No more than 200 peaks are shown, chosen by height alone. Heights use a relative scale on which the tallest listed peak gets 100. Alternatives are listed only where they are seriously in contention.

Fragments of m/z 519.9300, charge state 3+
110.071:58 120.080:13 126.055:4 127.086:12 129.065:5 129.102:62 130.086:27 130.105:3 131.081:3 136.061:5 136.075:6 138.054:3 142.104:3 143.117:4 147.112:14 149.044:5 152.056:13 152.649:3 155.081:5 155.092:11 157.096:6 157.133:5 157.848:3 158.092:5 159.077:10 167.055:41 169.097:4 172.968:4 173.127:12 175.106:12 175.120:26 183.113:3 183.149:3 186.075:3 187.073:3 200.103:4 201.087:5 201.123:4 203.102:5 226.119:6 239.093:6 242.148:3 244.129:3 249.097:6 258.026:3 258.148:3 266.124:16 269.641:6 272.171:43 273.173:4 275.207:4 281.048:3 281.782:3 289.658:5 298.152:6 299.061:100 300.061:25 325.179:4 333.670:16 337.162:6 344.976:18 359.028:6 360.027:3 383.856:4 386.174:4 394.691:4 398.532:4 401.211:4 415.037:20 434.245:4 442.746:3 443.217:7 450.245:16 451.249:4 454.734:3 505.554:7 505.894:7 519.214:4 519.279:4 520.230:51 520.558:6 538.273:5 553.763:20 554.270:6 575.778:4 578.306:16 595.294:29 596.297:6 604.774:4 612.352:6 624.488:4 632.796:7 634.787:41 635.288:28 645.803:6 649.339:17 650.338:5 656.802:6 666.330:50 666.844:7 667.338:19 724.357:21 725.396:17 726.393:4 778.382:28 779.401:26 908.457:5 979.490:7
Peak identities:
* 175.12 = y1+
* 272.17 = y2+
* 401.21 = y3+
* 538.27 = y4+
* 269.64 = y4++
* 595.29 = y5+
* 298.15 = y5++
* 666.33 = y6+
* 333.67 = y6++
* 908.46 = y8+
* 454.73 = y8++
* 979.49 = y9+
* 266.12 = b2+
* 337.16 = b3+
* 450.25 = b4+
* 578.31 = b5+
* 289.66 = b5++
* 649.34 = b6+
* 325.18 = b6++
* 778.38 = b7+
* 158.09 = y1-NH3+
* 249.10 = b2-NH3+
* 242.15 = int. IAG
* 110.07 = H immonium
* 273.17 = y2+ iso1
* 451.25 = b4+ iso1
* 596.30 = y5+ iso1
* 650.34 = b6+ iso1
* 667.34 = y6+ iso1
Top hit: HQALQAEIAGHEPR selected as M+1 - 90%
Modifications: none
Chemical formula: C66H105N23O21
Intensity explained: 33%
Bonds covered: 12 of 13
Species: Homo sapiens
Neutral mass: 1556.768 Da (M+1 peak)

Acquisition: Sample source (organism): Homo sapiens. Conditions of this sample: material: saphenous vein tissue; clinical group: varicose vein; extract: 4 M guanidine hydrochloride extract. enzyme=trypsin. Fragmentation by HCD.